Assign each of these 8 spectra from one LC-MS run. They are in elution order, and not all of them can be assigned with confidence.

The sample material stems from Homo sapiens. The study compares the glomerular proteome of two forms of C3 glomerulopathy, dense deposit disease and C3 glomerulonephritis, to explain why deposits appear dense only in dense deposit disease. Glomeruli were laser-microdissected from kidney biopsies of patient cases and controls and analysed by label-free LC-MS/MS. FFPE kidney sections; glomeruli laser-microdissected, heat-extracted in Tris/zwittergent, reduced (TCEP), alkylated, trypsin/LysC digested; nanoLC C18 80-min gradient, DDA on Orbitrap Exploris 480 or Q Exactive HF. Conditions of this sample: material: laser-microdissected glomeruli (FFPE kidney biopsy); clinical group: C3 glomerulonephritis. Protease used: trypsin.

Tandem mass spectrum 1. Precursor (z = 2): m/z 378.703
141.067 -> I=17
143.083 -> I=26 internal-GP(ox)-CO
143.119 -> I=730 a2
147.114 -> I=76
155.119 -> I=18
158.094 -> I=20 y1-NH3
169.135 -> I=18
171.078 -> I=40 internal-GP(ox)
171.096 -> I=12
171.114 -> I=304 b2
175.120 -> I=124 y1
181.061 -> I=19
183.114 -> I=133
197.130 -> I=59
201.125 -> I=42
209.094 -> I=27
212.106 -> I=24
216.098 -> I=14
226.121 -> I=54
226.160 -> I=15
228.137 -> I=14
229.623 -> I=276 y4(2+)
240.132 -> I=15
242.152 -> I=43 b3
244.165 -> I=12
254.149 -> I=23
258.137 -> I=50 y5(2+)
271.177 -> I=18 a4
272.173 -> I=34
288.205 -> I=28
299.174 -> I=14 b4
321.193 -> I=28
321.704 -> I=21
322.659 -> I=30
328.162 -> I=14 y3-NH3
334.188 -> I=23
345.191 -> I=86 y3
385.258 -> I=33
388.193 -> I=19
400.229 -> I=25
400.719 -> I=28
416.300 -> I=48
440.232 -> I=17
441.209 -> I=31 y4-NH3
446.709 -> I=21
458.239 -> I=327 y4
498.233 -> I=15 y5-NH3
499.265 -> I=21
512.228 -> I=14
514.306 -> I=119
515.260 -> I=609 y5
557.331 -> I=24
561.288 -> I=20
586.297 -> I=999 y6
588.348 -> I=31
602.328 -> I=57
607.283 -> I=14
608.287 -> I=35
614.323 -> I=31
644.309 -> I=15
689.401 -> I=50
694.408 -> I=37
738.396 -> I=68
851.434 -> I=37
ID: GLAGP(ox)P(ox)GR (75%)

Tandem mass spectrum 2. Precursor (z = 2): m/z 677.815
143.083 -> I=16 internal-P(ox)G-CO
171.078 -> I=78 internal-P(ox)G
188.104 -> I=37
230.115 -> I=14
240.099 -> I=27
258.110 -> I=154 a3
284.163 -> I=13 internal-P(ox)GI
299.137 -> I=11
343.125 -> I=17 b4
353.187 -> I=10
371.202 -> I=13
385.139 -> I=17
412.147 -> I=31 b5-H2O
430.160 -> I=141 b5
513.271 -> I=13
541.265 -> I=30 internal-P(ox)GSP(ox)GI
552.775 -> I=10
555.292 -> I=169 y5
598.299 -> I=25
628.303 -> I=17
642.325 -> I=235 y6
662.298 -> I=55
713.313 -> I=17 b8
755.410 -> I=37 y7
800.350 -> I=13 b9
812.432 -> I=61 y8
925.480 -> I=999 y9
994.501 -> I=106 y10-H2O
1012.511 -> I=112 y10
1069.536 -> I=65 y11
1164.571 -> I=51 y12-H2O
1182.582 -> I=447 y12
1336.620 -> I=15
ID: GDP(ox)GSP(ox)GISP(ox)P(ox)GPR (35%) or GDP(ox)GSP(ox)GISPP(ox)GP(ox)R (35%)
Too few site-determining ions to place the modification firmly.

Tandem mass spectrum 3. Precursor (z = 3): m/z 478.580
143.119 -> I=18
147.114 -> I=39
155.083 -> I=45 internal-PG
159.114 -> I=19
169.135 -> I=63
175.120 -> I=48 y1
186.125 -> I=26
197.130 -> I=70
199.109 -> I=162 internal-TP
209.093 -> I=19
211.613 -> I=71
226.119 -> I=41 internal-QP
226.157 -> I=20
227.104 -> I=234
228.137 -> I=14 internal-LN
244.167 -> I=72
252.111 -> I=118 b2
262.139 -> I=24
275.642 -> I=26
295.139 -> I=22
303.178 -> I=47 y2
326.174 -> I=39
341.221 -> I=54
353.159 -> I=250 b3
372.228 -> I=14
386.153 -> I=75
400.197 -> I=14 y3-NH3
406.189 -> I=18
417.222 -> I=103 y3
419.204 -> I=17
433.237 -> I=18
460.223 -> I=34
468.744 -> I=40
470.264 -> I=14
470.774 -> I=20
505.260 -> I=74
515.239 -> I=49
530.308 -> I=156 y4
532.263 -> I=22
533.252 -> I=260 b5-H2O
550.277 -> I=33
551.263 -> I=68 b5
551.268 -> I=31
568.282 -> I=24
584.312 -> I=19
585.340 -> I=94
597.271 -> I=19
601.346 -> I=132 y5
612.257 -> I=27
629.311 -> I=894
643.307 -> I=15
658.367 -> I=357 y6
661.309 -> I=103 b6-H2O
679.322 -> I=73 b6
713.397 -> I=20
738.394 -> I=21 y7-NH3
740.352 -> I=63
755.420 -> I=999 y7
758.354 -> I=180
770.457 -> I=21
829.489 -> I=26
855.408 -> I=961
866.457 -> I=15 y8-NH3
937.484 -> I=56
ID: (cam)-GHTPTQPGALNQR (60%) or GH(cam)TPTQPGALNQR (15%)
Too few site-determining ions to place the modification firmly.

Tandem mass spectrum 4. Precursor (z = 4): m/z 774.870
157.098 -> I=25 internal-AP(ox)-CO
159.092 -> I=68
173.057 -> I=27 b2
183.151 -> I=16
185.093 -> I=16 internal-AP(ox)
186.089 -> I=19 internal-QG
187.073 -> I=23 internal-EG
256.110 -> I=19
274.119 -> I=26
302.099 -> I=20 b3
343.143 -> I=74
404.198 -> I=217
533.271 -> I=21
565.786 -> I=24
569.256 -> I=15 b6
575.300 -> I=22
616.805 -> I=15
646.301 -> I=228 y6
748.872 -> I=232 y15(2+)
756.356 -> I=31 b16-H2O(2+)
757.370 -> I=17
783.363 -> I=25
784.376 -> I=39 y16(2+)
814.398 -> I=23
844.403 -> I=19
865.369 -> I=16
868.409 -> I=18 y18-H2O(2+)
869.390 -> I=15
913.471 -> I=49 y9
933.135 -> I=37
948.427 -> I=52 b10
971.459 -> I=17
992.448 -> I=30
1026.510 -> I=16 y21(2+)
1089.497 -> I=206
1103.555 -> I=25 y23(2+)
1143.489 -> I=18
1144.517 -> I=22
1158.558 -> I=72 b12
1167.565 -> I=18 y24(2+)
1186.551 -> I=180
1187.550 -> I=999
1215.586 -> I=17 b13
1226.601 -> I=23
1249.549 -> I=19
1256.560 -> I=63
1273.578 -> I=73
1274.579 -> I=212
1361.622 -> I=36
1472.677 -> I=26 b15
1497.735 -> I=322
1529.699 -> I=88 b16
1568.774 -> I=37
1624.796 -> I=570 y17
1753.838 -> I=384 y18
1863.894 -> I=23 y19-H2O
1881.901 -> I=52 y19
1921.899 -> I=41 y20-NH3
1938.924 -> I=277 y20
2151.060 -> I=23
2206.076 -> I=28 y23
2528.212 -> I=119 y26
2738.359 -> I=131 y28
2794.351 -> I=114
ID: GDEGPIGHQGPIGQEGAP(ox)GRP(ox)GSPGLP(ox)GMP(ox)GR (30%) or GDEGPIGHQGPIGQEGAPGRP(ox)GSP(ox)GLP(ox)GMP(ox)GR (10%) or GDEGPIGHQGPIGQEGAP(ox)GRP(ox)GSPGLP(ox)GM(ox)PGR (10%) or GDEGPIGHQGPIGQEGAP(ox)GRP(ox)GSPGLPGM(ox)P(ox)GR (10%)
Too few site-determining ions to place the modification firmly.

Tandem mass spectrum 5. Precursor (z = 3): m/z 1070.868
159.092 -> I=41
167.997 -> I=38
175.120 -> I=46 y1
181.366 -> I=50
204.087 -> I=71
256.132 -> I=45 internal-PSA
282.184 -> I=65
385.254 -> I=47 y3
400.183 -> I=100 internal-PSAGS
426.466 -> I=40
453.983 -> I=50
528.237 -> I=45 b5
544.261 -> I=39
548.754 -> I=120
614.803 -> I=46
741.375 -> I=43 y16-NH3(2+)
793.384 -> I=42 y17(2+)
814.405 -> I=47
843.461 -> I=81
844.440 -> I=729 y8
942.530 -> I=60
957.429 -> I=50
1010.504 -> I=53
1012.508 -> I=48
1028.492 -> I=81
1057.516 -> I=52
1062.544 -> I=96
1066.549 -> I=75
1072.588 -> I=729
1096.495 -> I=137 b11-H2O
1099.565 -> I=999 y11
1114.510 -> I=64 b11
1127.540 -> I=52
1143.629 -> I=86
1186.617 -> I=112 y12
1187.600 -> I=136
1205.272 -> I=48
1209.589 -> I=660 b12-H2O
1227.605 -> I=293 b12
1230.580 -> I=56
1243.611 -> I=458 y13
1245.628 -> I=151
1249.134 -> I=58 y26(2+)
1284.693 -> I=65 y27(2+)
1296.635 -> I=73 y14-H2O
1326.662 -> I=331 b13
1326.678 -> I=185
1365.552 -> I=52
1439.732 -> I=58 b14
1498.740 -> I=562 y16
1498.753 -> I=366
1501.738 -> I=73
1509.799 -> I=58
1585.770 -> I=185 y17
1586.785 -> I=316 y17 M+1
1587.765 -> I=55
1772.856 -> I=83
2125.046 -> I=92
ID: AN(deam)NNIDALEASIVISVSPSAGSPSAPGSSMPIR (35%) or ANN(deam)NIDALEASIVISVSPSAGSPSAPGSSMPIR (30%) or ANNN(deam)IDALEASIVISVSPSAGSPSAPGSSMPIR (20%)
Too few site-determining ions to place the modification firmly.
Species: Homo sapiens

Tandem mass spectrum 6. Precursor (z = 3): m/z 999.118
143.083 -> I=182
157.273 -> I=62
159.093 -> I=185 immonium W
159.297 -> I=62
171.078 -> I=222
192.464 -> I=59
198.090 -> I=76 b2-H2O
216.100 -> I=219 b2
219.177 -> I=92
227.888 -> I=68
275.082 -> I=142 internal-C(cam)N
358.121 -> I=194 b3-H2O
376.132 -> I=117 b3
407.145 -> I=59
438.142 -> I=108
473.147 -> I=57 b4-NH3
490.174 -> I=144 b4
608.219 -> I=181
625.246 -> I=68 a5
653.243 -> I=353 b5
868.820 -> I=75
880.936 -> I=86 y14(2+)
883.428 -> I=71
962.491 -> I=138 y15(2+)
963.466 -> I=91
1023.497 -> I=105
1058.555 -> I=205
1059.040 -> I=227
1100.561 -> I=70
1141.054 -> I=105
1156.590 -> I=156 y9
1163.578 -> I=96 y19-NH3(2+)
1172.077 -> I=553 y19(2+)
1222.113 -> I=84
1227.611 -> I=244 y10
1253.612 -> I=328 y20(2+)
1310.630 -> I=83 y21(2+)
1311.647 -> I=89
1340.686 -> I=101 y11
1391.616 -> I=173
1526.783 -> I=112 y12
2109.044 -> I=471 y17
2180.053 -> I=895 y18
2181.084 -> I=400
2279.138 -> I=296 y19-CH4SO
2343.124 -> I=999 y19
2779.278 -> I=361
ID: (cam)-GTC(cam)NYYANAYSFWLATIERSEM(ox)FK (40%)

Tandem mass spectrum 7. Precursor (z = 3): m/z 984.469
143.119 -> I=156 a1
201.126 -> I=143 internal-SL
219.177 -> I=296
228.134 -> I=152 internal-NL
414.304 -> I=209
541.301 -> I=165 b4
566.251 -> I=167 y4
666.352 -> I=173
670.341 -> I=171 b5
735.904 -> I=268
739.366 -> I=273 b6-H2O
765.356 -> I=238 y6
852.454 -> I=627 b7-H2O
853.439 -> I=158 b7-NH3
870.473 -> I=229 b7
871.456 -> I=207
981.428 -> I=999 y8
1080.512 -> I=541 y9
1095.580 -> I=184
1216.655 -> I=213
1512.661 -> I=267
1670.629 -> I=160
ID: (cam)-LQELESLIANLGTGDEMVTDQAFEDR (40%)

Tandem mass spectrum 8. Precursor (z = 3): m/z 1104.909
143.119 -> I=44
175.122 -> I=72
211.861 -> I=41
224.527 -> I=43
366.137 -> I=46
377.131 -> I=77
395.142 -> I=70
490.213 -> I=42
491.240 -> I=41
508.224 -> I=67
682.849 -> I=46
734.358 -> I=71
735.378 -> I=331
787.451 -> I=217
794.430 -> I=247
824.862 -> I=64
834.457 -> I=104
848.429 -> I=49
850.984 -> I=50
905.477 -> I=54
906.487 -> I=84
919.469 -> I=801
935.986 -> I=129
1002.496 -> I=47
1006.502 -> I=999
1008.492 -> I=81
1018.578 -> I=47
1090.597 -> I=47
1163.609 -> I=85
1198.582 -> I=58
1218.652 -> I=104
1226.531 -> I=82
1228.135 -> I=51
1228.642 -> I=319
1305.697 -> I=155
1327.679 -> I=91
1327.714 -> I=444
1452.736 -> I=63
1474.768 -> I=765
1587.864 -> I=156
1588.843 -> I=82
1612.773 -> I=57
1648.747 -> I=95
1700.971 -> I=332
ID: unassigned